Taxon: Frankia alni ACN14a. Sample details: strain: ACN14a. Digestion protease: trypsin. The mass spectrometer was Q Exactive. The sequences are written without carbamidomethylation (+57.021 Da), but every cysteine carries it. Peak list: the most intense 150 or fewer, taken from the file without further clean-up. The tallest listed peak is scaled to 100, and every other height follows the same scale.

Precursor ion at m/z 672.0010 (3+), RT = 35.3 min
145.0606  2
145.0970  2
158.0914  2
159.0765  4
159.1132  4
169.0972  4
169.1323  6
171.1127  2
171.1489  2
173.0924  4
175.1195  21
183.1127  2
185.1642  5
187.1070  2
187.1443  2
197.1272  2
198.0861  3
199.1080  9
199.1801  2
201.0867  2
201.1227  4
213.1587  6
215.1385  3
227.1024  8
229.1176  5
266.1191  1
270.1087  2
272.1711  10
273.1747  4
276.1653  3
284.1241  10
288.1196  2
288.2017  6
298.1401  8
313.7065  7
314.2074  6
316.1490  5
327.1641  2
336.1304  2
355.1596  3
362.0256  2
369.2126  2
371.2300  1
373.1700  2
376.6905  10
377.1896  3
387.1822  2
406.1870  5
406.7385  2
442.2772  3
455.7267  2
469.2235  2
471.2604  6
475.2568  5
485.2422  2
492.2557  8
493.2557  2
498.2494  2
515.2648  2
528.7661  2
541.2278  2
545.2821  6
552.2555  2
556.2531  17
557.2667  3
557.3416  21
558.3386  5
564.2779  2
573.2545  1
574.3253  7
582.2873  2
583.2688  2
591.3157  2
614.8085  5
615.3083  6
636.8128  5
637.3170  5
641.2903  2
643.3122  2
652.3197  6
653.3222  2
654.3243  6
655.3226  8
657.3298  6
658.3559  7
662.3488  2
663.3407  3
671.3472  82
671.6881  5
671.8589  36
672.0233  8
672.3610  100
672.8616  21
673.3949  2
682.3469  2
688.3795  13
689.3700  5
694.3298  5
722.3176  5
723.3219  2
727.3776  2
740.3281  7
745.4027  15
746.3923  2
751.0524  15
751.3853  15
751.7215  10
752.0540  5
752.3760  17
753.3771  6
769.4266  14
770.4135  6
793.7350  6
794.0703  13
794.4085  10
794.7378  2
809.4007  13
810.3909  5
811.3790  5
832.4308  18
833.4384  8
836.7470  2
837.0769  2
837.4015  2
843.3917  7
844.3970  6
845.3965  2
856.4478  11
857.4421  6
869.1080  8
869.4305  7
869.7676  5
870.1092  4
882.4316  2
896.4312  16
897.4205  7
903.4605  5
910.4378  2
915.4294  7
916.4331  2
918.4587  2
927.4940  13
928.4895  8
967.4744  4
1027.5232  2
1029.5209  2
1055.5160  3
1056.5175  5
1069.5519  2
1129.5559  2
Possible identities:
1) SSKELLSSGGTASGPVSFM(+15.99)R	99%
Precursor mass error: -1.3 ppm
Share of listed intensity explained: 20%
Backbone bonds with an ion: 11 of 19
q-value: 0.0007
Source protein: Vitamin B12-dependent ribonucleotide reductase (nrdJ, Q0RDY5)
Protein positions: 194-213
Organism: Frankia alni
Order taken from the database: S1-L5, L6-S7, G9-T11, F18-M19
Assignments: {"158.09": "y1-17", "175.12": "y1", "314.21": "int(LLS)", "371.23": "int(KEL)", "376.69": "y6^2", "377.19": "y6^2 13C", "469.22": "y3", "492.26": "y4-64", "493.26": "y4-64 13C", "515.26": "b11-18^2", "545.28": "b5", "556.25": "y4", "583.27": "y12-17^2", "655.32": "y5", "688.38": "y6-64", "745.40": "b7", "752.38": "y6", "753.38": "y6 13C", "809.40": "y7", "832.43": "b8", "833.44": "b8 13C", "896.43": "y8", "967.47": "y9", "1029.52": "b11-18"}